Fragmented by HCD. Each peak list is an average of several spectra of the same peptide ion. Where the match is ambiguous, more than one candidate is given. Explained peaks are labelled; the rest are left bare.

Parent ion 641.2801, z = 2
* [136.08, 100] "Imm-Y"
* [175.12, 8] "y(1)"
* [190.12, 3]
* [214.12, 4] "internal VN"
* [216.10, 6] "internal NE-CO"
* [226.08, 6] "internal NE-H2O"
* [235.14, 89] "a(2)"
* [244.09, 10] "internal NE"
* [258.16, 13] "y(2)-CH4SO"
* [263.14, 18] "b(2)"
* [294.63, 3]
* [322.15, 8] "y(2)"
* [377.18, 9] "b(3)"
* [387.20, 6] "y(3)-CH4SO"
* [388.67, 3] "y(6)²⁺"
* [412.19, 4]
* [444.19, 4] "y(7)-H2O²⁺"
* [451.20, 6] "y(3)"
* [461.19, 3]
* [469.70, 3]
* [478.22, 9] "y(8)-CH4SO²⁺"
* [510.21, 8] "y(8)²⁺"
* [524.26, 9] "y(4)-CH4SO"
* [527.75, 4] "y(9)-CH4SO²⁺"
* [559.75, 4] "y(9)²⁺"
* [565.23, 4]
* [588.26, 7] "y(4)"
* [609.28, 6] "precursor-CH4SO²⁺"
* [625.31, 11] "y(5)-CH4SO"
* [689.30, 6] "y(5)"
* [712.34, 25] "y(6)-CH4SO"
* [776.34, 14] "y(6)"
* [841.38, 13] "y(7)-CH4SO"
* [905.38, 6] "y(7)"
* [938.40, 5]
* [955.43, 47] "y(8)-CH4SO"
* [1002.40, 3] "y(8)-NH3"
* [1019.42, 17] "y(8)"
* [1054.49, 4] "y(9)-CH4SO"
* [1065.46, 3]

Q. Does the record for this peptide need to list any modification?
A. Yes. Modification(s): oxidation on M9.

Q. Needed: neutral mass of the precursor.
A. 1280.546 Da [(m/z − 1.00728) × 2].

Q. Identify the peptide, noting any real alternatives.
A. YVNESTHEM[Oxidation]R
Match confidence: 99%

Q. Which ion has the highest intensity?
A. The peak at m/z 136.08 is the ion Imm-Y, which here means the immonium ion of tyrosine.

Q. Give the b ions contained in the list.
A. b2 and b3.

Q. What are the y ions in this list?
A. y1, y2, y3, y4, y5, y6, y7, y8 and y9.